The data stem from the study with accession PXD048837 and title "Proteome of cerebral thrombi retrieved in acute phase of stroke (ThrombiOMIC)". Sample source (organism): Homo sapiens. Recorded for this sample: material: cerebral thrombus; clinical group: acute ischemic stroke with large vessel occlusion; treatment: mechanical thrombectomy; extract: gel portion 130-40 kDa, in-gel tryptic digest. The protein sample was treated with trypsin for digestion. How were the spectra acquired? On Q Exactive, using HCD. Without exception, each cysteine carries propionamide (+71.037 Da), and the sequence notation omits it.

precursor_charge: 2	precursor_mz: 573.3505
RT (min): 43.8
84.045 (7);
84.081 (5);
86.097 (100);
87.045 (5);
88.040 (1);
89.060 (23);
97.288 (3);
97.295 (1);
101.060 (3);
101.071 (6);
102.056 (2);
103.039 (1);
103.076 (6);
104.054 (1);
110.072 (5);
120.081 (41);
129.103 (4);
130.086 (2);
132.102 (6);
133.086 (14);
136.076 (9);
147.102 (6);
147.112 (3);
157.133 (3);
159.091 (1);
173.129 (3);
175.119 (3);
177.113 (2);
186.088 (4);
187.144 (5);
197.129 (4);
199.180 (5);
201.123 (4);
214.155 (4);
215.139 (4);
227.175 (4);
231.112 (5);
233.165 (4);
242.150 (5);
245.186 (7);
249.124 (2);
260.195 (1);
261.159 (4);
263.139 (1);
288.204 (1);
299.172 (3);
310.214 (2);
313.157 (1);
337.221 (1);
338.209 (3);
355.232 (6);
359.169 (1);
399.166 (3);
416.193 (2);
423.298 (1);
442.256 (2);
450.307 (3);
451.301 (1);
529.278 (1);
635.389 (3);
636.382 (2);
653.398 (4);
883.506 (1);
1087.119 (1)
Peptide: QLLLGQFTLL
Assignment confidence: 75%
Precursor neutral mass: 1144.686 Da
Ion assignments: 132.10 = y1 +L, 245.19 = y2 +L, 242.15 = b2 +QL, 355.23 = b3 +L, 653.40 = b6 +LGQ, 227.18 = y2-H2O, 337.22 = b3-H2O, 338.21 = b3-NH3, 450.31 = b4-H2O, 635.39 = b6-H2O, 883.51 = b8-H2O, 101.07 = a1, 214.16 = a2, 186.09 = int GQ, 187.14 = int TL-CO, 197.13 = int TL-H2O, 215.14 = int TL, 231.11 = int FT-H2O, 249.12 = int FT, 299.17 = int LGQ, 84.05 = Q-NH3 immonium, 86.10 = L/I immonium, 120.08 = F immonium